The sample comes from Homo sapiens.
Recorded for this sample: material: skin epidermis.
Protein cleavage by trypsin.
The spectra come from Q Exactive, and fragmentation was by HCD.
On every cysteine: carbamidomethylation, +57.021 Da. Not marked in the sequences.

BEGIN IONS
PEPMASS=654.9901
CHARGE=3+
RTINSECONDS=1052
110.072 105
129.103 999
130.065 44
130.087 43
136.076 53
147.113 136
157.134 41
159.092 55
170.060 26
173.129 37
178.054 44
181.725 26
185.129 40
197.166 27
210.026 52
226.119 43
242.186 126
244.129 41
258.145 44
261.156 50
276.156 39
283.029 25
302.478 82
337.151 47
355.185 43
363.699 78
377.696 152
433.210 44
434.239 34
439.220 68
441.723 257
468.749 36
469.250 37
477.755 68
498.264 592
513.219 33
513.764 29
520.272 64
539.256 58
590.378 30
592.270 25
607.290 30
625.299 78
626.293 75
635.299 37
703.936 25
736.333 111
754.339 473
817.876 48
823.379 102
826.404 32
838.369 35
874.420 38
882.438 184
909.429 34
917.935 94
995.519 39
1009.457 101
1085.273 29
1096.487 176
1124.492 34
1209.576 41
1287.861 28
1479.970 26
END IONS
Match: KSISNSHLSWSTDSTANK (confidence 0.99)
Elemental formula: C82H131N25O31; Mass error: +2.1 ppm; Intensity explained: 43%; Bond coverage: 11 of 17; Observed mass: 1961.948 Da; Order not fixed by the main ion series: S4-H7, S11-T12, S14-A16
Peaks accounted for:
* 110.072 = imm(H)
* 129.103 = y1-H2O
* 130.087 = y1-NH3
* 147.113 = y1
* 159.092 = imm(W)
* 244.129 = y2-NH3
* 261.156 = y2
* 377.696 = b7++
* 434.239 = b8++
* 468.749 = b9-H2O++
* 469.250 = b9-H2O++ isotope
* 477.755 = b9++
* 520.272 = y5
* 635.299 = y6
* 817.876 = y15++
* 823.379 = y8
* 874.420 = y16++
* 909.429 = y17-NH3++
* 917.935 = y17++
* 1009.457 = y9
* 1096.487 = y10
* 1209.576 = y11